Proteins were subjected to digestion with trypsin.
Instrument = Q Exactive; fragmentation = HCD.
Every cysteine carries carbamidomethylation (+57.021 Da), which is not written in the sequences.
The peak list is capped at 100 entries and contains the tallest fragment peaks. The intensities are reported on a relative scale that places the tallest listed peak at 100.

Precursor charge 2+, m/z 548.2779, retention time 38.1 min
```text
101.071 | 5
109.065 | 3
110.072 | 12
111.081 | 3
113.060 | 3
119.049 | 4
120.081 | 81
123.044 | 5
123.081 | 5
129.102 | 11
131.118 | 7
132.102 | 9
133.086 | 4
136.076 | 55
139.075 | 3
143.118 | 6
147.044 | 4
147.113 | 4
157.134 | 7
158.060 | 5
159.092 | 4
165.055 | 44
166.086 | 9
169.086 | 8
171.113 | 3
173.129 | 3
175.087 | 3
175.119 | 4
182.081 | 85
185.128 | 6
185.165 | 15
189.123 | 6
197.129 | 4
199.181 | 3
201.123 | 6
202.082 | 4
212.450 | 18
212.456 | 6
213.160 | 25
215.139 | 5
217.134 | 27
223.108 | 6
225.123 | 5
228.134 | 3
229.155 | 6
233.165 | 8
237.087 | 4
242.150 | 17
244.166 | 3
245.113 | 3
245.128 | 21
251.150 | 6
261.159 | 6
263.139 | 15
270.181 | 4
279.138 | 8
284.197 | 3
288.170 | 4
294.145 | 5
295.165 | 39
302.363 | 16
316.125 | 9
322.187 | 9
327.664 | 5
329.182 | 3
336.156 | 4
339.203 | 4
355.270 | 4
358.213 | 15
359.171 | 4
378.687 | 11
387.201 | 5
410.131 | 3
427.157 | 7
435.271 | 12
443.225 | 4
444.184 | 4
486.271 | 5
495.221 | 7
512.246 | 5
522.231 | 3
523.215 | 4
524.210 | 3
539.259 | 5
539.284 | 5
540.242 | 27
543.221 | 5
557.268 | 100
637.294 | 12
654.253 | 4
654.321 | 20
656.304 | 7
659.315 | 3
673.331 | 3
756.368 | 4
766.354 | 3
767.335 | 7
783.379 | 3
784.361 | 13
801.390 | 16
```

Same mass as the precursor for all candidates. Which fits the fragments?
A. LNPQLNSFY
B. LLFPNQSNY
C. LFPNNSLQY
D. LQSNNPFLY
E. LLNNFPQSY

Choice D, LQSNNPFLY. The b and y ion matches total 2 for A, 1 for B, 4 for C, 9 for D and 1 for E.

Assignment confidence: very high, 99%
Annotated peaks: b5 = 557.268; y1 = 182.081; immonium F = 120.081; immonium Y = 136.076; y2 = 295.165; internal-PF-CO = 217.134; b5-NH3 = 540.242; internal-PF = 245.128; b6 = 654.321; b2 = 242.150; b7 = 801.390; internal-PFL = 358.213; b7-NH3 = 784.361; b6-NH3 = 637.294; internal-SNN = 316.125; internal-FL-CO = 233.165; internal-FL = 261.159; immonium Q = 101.071; y4 = 539.284; b5-H2O = 539.259; b2-NH3 = 225.123; b4 = 443.225; internal-SN = 202.082; internal-NPF = 359.171; internal-QSNN = 444.184; b7-H2O = 783.379; b3 = 329.182